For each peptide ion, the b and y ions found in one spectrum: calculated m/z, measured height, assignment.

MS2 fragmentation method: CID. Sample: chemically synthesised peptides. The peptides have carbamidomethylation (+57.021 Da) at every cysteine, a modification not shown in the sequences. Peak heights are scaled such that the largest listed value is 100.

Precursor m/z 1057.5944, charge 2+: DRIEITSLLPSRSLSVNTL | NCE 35
347.193	1	y3
385.219	1	b3
446.261	1	y4
514.262	4	b4
521.301	1	b9²⁺
533.293	1	y5
537.301	1	y10²⁺
613.343	1	b11²⁺
627.346	1	b5
646.377	1	y6
650.385	1	y12²⁺
691.394	2	b12²⁺
728.394	1	b6
733.409	1	y7
734.910	1	b13²⁺
744.425	1	y14²⁺
791.452	1	b14²⁺
800.967	1	y15²⁺
815.426	1	b7
834.968	2	b15²⁺
865.488	1	y16²⁺
884.502	3	b16²⁺
889.510	1	y8
922.030	1	y17²⁺
928.510	5	b8
941.523	3	b17²⁺
976.542	1	y9
992.047	16	b18²⁺
1000.081	100	y18²⁺
1041.594	12	b9
1073.595	10	y10
1138.647	1	b10
1186.679	5	y11
1225.679	1	b11
1299.763	2	y12
1381.780	1	b12
1386.795	3	y13
1468.812	1	b13
1487.843	4	y14
1581.896	1	b14
1600.927	5	y15
1668.928	1	b15
1729.969	1	y16
1767.996	1	b16
1843.053	1	y17

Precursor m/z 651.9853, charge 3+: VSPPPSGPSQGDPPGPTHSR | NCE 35
187.108	1	b2
200.109	1	y3²⁺
262.151	1	y2
284.160	1	b3
299.159	1	y5²⁺
327.670	1	y6²⁺
376.196	2	y7²⁺
381.213	1	b4
399.210	1	y3
424.722	100	y8²⁺
478.266	1	b5
482.236	1	y9²⁺
500.258	1	y4
510.746	1	y10²⁺
565.298	1	b6
574.776	1	y11²⁺
597.310	1	y5
618.292	1	y12²⁺
622.320	1	b7
666.818	1	y13²⁺
695.329	2	y14²⁺
719.372	1	b8
738.845	1	y15²⁺
751.385	2	y7
787.371	4	y16²⁺
806.404	1	b9
835.898	25	y17²⁺
846.902	1	b18²⁺
848.437	4	y8
884.424	51	y18²⁺
890.418	1	b19²⁺
927.940	3	y19²⁺
934.463	1	b10
963.464	1	y9
991.484	1	b11
1020.486	1	y10
1106.511	11	b12
1148.544	1	y11

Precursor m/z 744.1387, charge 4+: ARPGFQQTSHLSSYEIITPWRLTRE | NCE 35
225.470	1	y5³⁺
228.146	1	b2
304.162	1	y2
325.198	1	b3
329.177	1	b6²⁺
353.530	1	y8³⁺
370.853	2	b10³⁺
382.220	1	b4
391.224	1	y9³⁺
393.206	1	b7²⁺
405.209	2	y3
408.548	1	b11³⁺
428.919	1	y10³⁺
443.730	1	b8²⁺
466.569	1	b13³⁺
479.267	2	y7²⁺
487.246	3	b9²⁺
518.293	17	y4
520.923	4	b14³⁺
526.288	1	y12³⁺
529.288	6	b5
555.298	1	y13³⁺
555.776	13	b10²⁺
563.938	1	b15³⁺
584.309	2	y14³⁺
586.333	4	y9²⁺
601.632	4	b16³⁺
612.318	15	b11²⁺
639.327	3	b17³⁺
642.875	22	y10²⁺
655.834	10	b12²⁺
657.347	6	b6
667.690	12	y16³⁺
674.394	4	y5
696.701	12	y17³⁺
699.350	13	b13²⁺
705.360	10	b19³⁺
707.396	29	y11²⁺
730.383	11	y18³⁺
767.387	8	b20³⁺
773.069	6	y19³⁺
780.881	6	b14²⁺
785.405	6	b7
788.928	18	y12²⁺
819.421	7	b21³⁺
832.444	26	y13²⁺
845.403	12	b15²⁺
857.115	100	b22³⁺
860.474	6	y6
864.778	11	y21³⁺
875.960	69	y14²⁺
883.786	5	y22³⁺
886.453	10	b8
901.945	6	b16²⁺
916.136	19	y23³⁺
932.502	41	y15²⁺
957.526	5	y7
958.487	4	b17²⁺
968.170	7	y24³⁺
973.485	9	b9
1001.031	17	y16²⁺
1009.010	2	b18²⁺
1057.537	4	b19²⁺
1058.574	5	y8
1095.071	3	y18²⁺
1110.544	2	b10
1150.577	1	b20²⁺
1171.658	1	y9
1223.628	1	b11
1228.627	1	b21²⁺
1284.742	1	y10
1285.169	1	b22²⁺
1310.660	1	b12
1397.692	1	b13
1576.848	1	y12